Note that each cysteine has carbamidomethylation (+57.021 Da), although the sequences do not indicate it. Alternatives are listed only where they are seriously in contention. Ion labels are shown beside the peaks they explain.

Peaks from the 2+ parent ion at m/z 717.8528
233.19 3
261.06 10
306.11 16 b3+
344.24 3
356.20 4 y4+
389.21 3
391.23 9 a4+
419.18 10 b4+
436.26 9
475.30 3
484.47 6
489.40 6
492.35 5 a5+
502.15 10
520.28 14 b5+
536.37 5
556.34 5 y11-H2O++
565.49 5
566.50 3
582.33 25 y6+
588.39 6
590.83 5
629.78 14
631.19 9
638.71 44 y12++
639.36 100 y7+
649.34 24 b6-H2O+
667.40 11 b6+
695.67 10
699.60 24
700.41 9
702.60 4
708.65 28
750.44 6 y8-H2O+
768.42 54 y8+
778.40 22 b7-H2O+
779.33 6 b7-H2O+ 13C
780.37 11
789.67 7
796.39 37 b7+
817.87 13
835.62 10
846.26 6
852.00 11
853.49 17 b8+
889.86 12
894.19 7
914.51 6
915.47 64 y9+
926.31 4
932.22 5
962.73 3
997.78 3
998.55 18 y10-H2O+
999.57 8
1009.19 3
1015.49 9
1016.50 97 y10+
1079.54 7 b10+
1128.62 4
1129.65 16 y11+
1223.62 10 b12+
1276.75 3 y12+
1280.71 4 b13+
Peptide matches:
* SAFITFEGPEGSGK[Label:13C(6)15N(2)] - secure
Molecular formula: C58[13C]6H95N13[15N]2O22
Monoisotopic mass: 1433.6918 Da
Explained intensity: 68%
Cleavages seen: 10 of 13
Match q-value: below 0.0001
Protein match: Thymidylate kinase (tmk, P65248)
Organism: Staphylococcus aureus
Measured neutral mass: 1433.691 Da
Order taken from the database: S1-A2, P9-E10, G11-S12

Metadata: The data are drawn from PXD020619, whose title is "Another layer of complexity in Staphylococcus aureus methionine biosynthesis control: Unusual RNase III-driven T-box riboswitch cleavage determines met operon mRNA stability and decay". The material is from Staphylococcus aureus subsp. aureus str. Newman. Recorded for this sample: strain: Newman; material: cells; medium: chemically defined medium without methionine; treatment: methionine addition after methionine deprivation; dose: 10 mM methionine. Protease: trypsin. The fragment scans are low resolution (about ±0.5 m/z).